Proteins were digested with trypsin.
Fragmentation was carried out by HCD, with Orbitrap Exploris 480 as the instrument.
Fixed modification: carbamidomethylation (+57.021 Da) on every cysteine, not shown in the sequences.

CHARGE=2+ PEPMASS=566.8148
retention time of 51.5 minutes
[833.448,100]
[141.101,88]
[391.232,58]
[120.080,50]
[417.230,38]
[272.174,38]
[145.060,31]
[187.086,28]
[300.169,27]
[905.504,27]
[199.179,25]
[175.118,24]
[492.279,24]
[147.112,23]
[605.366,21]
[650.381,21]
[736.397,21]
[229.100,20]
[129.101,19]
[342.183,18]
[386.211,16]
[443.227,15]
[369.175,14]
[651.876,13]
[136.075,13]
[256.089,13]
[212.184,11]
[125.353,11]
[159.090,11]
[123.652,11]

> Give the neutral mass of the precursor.
The calculation (m/z − 1.00728) × 2 returns 1131.615 Da.

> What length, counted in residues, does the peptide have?
It has 9 residues.

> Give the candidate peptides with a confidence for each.
#1 LWPMITPFK, probability 0.99

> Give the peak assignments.
imm. F	120.080
y1-H2O	129.101
y1	147.112
imm. W	159.090
int. PM	229.100
a2	272.174
b2	300.169
int. PMI	342.183
y3	391.232
y7²⁺	417.230
int. PMIT	443.227
y4	492.279
y5	605.366
y6	736.397
y7	833.448